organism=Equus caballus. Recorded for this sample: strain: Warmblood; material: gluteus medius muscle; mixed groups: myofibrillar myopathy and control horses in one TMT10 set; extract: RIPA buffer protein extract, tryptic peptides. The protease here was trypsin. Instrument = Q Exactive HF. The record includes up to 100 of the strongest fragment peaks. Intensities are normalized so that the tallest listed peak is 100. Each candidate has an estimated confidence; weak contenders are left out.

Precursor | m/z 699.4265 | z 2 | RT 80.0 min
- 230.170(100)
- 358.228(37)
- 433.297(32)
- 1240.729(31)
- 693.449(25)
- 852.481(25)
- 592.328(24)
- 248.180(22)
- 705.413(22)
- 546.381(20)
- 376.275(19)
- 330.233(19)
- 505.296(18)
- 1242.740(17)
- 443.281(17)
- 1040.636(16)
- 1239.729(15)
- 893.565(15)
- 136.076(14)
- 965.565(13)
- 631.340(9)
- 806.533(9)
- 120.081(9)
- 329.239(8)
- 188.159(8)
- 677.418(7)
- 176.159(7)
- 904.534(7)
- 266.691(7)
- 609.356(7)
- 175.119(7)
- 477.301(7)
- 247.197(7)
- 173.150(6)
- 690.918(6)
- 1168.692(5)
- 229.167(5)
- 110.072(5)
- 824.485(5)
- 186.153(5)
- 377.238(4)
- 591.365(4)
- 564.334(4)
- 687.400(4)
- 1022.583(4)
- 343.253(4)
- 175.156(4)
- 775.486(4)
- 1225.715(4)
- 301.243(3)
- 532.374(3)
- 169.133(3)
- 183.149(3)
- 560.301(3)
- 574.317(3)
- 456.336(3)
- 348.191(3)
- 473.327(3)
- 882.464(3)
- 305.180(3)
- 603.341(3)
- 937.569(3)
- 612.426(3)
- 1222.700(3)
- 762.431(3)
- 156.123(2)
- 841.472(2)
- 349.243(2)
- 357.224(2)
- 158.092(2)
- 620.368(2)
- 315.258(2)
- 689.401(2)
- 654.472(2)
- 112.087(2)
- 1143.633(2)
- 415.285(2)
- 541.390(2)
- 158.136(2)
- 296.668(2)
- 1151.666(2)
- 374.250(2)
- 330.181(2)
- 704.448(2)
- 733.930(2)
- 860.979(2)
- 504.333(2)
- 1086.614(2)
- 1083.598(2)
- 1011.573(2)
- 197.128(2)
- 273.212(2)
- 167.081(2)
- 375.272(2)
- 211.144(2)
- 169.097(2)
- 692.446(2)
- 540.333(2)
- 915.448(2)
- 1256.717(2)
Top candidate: [TMT6plex]-QFSLFLGK[TMT6plex]
How sure: 99%
Modified residues: a TMT 6/10/11-plex tag on the N-terminus and a TMT 6/10/11-plex tag on K8 | Chemical formula: C62[13C]8H110N12[15N]2O15 | Matched intensity: 57% | Observed mass: 1396.838 Da | Stretches of unproven order: none
Assigned peaks:
mz,ion
376.275,y1
433.297,y2
546.381,y3
693.449,y4
806.533,y5
893.565,y6
1040.636,y7
358.228,b1
505.296,b2
592.328,b3
705.413,b4
852.481,b5
965.565,b6
1022.583,b7
415.285,y2-18
574.317,b3-18
687.400,b4-18
330.233,a1
477.301,a2
564.334,a3
677.418,a4
824.485,a5
937.569,a6
690.918,parent-17^2
330.181,internal-FSL-18
348.191,internal-FSL
120.081,Imm-F
230.170,tag ion